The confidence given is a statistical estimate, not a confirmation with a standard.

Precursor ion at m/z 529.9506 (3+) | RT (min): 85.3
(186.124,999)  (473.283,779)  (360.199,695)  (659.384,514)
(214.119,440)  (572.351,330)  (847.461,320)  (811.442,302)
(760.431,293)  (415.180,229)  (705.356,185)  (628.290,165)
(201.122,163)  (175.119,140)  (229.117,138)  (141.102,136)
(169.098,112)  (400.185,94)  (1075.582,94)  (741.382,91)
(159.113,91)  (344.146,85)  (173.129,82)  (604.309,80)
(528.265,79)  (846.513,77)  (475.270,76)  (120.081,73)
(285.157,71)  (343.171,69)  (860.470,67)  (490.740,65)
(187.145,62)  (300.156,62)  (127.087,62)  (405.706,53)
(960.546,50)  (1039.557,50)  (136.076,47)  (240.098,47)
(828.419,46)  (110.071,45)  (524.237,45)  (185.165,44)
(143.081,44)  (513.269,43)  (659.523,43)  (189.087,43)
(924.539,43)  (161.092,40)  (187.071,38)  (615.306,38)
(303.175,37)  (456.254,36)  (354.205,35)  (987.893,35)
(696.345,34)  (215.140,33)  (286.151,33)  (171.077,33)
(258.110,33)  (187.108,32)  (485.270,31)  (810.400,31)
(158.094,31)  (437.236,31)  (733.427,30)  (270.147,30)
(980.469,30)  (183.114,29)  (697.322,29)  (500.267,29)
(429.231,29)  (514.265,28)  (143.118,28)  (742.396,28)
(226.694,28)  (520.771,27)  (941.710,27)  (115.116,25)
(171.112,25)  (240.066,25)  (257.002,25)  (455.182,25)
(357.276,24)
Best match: NVADIDLSTSVLGQR
Conf.: confident
Mods: none | Formula: C66H114N20O25 | Error: +2.2 ppm | From protein: 2-Hydroxyacid oxidase 1 (Hao1, B0BNF9) | Protein's organism: Rattus norvegicus | Observed mass: 1586.830 Da
Peak annotations:
y1 175.119
y2 303.175
y3 360.199
y4 473.283
y5 572.351
y6 659.384
y7 760.431
y8 847.461
y9 960.546
y10 1075.582
b2 214.119
b3 285.157
b4 400.185
b5 513.269
b6 628.290
b7 741.382
b8 828.419
y1-NH3 158.094
y2-NH3 286.151
y3-NH3 343.171
y4-NH3 456.254
b8-H2O 810.400
a2 186.124
a5 485.270
int VA-CO 143.118
int SV-CO 159.113
int ST-CO 161.092
int SV-H2O 169.098
int ST-H2O 171.077
int VA 171.112
int LS-CO 173.129
int LS-H2O 183.114
int AD 187.071
int SV 187.108
int ST 189.087
int LS 201.122
int DI 229.117
int ADI 300.156
int DID 344.146
int ADID 415.180

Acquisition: Species: Rattus norvegicus. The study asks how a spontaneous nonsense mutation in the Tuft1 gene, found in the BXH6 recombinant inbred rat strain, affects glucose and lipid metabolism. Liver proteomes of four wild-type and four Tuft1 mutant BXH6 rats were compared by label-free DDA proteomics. The sample: strain: BXH6 recombinant inbred; material: liver; genotype: wild type. The protease used was trypsin. Fragmentation: HCD; instrument: Orbitrap Exploris 480.